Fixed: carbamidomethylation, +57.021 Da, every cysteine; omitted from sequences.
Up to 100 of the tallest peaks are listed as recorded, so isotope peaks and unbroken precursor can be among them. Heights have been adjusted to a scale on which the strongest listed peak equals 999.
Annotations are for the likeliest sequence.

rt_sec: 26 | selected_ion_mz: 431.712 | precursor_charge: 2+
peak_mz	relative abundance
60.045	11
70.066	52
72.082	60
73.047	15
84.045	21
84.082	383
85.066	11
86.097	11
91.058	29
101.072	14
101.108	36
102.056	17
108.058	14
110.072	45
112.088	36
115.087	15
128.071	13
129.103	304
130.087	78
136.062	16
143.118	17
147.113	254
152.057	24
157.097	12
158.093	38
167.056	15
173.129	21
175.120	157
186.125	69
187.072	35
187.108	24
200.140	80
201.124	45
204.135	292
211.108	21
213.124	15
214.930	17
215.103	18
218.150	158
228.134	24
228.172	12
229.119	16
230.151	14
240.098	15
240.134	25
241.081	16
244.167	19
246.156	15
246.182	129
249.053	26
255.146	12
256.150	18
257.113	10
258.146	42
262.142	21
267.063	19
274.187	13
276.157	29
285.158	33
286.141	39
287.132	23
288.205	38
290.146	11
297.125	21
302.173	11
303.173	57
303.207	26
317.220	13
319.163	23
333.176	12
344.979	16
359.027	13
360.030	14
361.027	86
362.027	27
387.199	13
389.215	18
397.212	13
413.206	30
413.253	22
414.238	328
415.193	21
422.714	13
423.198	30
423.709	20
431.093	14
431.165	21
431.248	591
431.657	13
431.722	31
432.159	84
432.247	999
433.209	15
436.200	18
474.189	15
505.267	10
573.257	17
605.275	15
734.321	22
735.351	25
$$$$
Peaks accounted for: 147.113 = y1 +K | 218.150 = y2 +A | 605.275 = y5 +EEE | 734.321 = y6 +E | 258.146 = b2 +KE | 129.103 = y1-H2O | 130.087 = y1-NH3 | 200.140 = y2-H2O | 201.124 = y2-NH3 | 240.134 = b2-H2O | 101.108 = a1 | 230.151 = a2 | 423.198 = parent-NH3^2 | 84.045 = imm(E-H2O) | 84.082 = imm(K-NH3) | 102.056 = imm(E)
Interpretation: KEEEEAK
Estimated confidence: 85%
Other contenders: nothing close
Modifications: none
Bond coverage: 4 of 6
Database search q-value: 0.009
Observed mass: 861.409 Da
Residues whose order the peaks leave open: none

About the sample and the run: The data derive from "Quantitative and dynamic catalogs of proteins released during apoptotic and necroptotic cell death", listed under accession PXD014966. The biological source of the sample is Homo sapiens. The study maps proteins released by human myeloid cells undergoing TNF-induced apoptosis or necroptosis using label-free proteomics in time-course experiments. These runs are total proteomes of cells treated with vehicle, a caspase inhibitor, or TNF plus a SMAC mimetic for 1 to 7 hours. Recorded for this sample: time: 7 h; method: label-free. The digest was prepared with trypsin. The technique used to fragment the peptides was HCD.